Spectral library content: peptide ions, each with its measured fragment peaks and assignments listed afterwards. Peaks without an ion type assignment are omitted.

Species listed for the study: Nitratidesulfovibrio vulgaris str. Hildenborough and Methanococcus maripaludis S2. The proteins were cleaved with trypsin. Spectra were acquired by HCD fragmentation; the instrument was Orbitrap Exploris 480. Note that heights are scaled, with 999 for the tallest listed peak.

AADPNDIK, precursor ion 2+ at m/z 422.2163
115.0871 578 a2
129.1027 291 y1-18
130.0873 70 y1-17
143.0821 493 b2
147.1134 194 y1
159.0769 27 internal AD-28
187.0726 44 internal AD
201.1237 37 internal DI-28
212.1030 23 internal PN
229.1185 24 internal DI
258.1092 133 b3
260.1978 152 y2
293.6644 126 y5(2+)
327.1310 252 internal DPN
351.1779 38 y6(2+)
375.2240 58 y3
440.2167 96 internal PNDI
442.1577 169 internal DPND
489.2709 65 y4
586.3219 999 y5
683.3322 31 y6-18
684.3231 26 y6-17
701.3489 360 y6
772.3864 140 y7
ID confidence: firm, 99%